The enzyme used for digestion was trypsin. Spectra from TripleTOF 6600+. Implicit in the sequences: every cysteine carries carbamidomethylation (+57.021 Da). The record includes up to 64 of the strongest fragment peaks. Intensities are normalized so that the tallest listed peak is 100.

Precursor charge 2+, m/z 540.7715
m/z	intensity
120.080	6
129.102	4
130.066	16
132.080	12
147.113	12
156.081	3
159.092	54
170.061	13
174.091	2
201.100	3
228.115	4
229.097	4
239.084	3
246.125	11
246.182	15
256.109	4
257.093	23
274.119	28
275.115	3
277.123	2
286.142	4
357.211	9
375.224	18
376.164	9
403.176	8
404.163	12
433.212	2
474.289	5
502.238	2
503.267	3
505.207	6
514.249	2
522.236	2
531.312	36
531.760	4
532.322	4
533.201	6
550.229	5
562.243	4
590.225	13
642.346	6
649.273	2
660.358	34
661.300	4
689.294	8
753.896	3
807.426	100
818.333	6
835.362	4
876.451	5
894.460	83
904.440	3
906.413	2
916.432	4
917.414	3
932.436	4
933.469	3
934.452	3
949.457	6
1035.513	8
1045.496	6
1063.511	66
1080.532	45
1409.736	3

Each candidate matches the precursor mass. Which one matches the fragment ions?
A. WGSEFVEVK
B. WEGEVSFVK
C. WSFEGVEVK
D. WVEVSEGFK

C
Match counts for b and y ions: 6 for A, 4 for B, 11 for C and 2 for D.

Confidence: 99%
Fragment matches: y7 807.426, y8 894.460, W immonium 159.092, p 1080.532, y5 531.312, y6 660.358, b2 274.119, y3 375.224, y2 246.182, y1 147.113, a2 246.125, y3-H2O 357.211, b3-H2O 403.176, y6-H2O 642.346, F immonium 120.080, b4 550.229, y8-H2O 876.451, y4 474.289, y1-H2O 129.102, int EGV 286.142, b2-H2O 256.109, b7 835.362, p-H2O^2 531.760, a4 522.236